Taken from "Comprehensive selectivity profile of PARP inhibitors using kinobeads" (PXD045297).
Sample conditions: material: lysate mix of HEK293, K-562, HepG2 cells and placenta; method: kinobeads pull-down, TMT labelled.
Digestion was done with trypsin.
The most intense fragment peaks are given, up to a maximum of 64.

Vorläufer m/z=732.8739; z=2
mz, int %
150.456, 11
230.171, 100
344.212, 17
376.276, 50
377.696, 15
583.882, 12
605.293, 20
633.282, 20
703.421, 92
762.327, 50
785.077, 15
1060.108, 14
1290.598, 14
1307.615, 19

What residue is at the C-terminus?
K, that is, lysine.

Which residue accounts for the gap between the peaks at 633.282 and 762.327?
That is a gap of 129.045, so it matches glutamate (E) (residue mass 129.043).

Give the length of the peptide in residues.
Its length is 8 residues.

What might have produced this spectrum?
(tmt)-NC(cam)EEPTEK(tmt) (confidence 98%)

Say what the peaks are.
230.171 (intact tag), 344.212 (b1), 376.276 (y1), 605.293 (a3), 633.282 (b3), 703.421 (y4), 762.327 (b4)

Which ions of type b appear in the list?
b1, b3 and b4.

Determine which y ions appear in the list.
y1 and y4.